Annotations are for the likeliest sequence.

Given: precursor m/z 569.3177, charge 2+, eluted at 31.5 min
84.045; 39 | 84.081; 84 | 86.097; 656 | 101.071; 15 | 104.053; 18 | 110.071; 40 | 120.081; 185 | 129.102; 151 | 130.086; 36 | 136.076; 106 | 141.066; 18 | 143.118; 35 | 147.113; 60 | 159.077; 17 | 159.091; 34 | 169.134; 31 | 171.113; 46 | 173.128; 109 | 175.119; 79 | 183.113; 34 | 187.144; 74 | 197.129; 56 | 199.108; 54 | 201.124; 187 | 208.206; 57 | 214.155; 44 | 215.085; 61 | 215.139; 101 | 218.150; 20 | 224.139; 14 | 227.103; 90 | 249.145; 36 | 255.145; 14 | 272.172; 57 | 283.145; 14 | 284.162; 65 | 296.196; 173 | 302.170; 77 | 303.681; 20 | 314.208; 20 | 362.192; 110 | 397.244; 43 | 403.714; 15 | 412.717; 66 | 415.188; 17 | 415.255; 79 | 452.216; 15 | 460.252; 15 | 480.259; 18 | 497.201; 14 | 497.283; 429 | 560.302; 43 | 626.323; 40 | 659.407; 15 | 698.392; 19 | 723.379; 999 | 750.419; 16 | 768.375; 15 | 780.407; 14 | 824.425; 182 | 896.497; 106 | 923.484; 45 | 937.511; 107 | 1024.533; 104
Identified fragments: 175.119 is y1+ | 272.172 is y2+ | 497.283 is y5+ | 249.145 is y5++ | 626.323 is y6+ | 723.379 is y7+ | 362.192 is y7++ | 824.425 is y8+ | 412.717 is y8++ | 937.511 is y9+ | 1024.533 is y10+ | 201.124 is b2+ | 314.208 is b3+ | 415.255 is b4+ | 255.145 is y2-NH3+ | 480.259 is y5-NH3+ | 403.714 is y8-H2O++ | 460.252 is y9-H2O++ | 183.113 is b2-H2O+ | 296.196 is b3-H2O+ | 397.244 is b4-H2O+ | 173.128 is a2+ | 171.113 is int. TP-CO | 187.144 is int. LT-CO | 197.129 is int. LT-H2O | 199.108 is int. TP | 215.139 is int. LT | 227.103 is int. PE | 284.162 is int. SLT-H2O | 302.170 is int. SLT | 452.216 is int. PEPGA | 84.045 is imm(E-H2O) | 86.097 is imm(L/I)
Leading candidate: ISLTPEPGAPR
Probability: 99%
PTMs: none
Formula: C50H84N14O16
Monoisotopic mass: 1136.6190 Da
Error: +1.6 ppm
Bond coverage: 8 of 10
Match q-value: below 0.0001
Precursor neutral mass: 1136.621 Da
Residues whose order the peaks leave open: P7-A9

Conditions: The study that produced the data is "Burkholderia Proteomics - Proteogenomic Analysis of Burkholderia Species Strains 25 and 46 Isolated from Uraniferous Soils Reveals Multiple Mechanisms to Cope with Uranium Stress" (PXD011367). The sample is from Burkholderia sp. H5.7(2011). Recorded for this sample: strain: SRS-46; genome: SAMN08567954; material: cells; treatment: uranyl nitrate; dose: 1000 µM uranium; time: 1 day; medium: 4 M medium with 0.04% yeast extract. Cleaved with trypsin. The data come from Q Exactive.